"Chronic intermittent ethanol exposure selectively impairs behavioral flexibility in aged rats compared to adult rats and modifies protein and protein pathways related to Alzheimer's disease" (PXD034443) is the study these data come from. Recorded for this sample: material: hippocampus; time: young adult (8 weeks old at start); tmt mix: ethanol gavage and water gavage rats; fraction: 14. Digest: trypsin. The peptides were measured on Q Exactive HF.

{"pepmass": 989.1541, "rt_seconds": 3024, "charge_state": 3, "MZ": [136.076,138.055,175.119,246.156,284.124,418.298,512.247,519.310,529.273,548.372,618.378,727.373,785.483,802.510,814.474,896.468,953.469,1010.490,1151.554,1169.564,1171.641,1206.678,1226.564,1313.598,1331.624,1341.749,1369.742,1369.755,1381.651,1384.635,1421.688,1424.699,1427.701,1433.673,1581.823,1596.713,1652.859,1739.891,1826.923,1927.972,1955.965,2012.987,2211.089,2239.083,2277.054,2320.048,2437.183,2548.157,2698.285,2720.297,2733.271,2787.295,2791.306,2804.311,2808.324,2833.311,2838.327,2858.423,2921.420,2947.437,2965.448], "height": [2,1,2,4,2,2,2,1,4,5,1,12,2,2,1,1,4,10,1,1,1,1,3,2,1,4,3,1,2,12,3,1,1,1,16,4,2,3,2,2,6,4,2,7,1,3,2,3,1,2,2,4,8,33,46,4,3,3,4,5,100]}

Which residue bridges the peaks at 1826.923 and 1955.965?
The spacing of 129.042 matches glutamate (E), whose residue mass is 129.043.

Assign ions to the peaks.
precursor = 2965.448, b11 = 1581.823, y7 = 727.373, y14 = 1384.635, y10 = 1010.490, b18 = 2239.083, b15 = 1955.965, y16 = 1596.713, b16 = 2012.987, y2 = 246.156, y9 = 953.469, a9 = 1341.749, y5 = 529.273, b9 = 1369.742, y24 = 2548.157, b13 = 1739.891, y22 = 2320.048, y12 = 1226.564, b12 = 1652.859, y1 = 175.119, y13 = 1313.598, b14 = 1826.923, imm. Y = 136.076, y5-NH3 = 512.247, a15 = 1927.972, b20 = 2437.183, b1 = 418.298, b4 = 802.510, int. PDA = 284.124, b4-NH3 = 785.483, b23 = 2720.297, a18 = 2211.089, b8 = 1206.678

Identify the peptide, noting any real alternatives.
(tmtpro)-IVERPYSGYPDASSEGPEPTPGEAR, very strong, 99%

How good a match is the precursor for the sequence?
With a calculated m/z of 989.1548, the error comes to -0.7 ppm.